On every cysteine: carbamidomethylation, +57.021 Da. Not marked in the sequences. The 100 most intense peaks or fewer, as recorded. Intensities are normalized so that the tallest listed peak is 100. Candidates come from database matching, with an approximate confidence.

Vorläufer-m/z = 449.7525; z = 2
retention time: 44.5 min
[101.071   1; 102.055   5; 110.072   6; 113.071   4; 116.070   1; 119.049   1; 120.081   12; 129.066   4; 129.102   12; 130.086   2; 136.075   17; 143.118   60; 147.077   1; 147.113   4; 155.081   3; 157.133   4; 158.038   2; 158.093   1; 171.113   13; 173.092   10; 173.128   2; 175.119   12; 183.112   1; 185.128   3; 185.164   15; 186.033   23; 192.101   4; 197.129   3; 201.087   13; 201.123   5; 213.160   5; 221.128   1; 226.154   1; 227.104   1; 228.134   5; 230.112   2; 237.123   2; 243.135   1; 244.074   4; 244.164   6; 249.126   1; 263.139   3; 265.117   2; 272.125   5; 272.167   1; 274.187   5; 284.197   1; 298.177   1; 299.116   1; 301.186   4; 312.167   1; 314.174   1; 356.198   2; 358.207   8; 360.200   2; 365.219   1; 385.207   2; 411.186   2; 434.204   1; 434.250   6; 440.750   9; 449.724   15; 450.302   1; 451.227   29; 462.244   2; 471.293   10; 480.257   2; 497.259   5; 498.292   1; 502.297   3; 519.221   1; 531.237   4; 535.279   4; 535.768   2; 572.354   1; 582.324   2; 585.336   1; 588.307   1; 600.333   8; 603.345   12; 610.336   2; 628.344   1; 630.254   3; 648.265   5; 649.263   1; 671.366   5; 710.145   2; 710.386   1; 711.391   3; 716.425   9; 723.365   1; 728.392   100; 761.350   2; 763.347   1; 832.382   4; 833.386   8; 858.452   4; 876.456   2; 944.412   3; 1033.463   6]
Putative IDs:
1. GIGAELGGPK: 99%
Calculated mass: 897.4920 Da
Share of listed intensity explained: 48%
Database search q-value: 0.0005
Protein: Sodium/calcium exchanger Calx (Calx, Q9VDG5)
Protein's organism: Drosophila melanogaster
Precursor neutral mass: 897.490 Da
Order not shown by the fragments: G1-I2
Annotated peaks:
ion	m/z
y1+	147.113
y2+	244.164
y3+	301.186
y4+	358.207
y5+	471.293
y6+	600.333
y7+	671.366
y8+	728.392
b2+	171.113
b3+	228.134
y1-H2O+	129.102
y1-NH3+	130.086
y2-H2O+	226.154
y6-H2O+	582.324
y8-H2O+	710.386
a2+	143.118
precursor-H2O++	440.750
int GA-CO	101.071
int GA	129.066
int GP	155.081
int AE-CO	173.092
int AE	201.087
int EL	243.135
immonium E	102.055

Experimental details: Source species: Drosophila melanogaster. Sample details: strain: w1118; material: sperm from seminal vesicles; time: 7 days old; medium: cornmeal medium. Peptides were generated by digestion with trypsin. The data come from Q Exactive.